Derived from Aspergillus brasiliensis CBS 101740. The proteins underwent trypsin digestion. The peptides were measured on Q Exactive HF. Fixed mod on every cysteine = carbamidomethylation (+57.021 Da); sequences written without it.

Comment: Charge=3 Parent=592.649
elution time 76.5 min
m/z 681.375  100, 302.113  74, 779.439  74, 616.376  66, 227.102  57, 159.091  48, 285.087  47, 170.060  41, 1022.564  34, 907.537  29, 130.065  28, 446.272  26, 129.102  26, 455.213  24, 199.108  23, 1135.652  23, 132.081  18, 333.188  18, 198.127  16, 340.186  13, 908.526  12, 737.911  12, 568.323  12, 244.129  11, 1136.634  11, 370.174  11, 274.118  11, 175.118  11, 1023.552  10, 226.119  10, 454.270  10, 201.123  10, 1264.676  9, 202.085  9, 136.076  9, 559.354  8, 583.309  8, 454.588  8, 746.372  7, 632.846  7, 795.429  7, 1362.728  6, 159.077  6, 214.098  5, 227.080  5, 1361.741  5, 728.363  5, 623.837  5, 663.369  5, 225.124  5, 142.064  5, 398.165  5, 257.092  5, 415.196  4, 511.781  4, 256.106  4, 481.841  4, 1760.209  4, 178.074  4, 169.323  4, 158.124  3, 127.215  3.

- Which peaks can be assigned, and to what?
  175.118  y1+
333.188  y3+
446.272  y4+
559.354  y5+
616.376  y6+
779.439  y7+
907.537  y8+
454.270  y8++
1022.564  y9+
511.781  y9++
1135.652  y10+
568.323  y10++
1264.676  y11+
632.846  y11++
1361.741  y12+
681.375  y12++
454.588  y12+++
737.911  y13++
795.429  y14++
302.113  b2+
415.196  b3+
623.837  y11-H2O++
274.118  a2+
159.077  int. SA
199.108  int. PE-CO
201.123  int. IS
227.102  int. PE
244.129  int. DK
340.186  int. IPE
455.213  int. DIPE
583.309  int. PELDK
746.372  int. PELDKY
136.076  Imm-Y
159.091  Imm-W

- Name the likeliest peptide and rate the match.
  WDIPELDKYGIISAR
Probability: 99%
Could also be: none found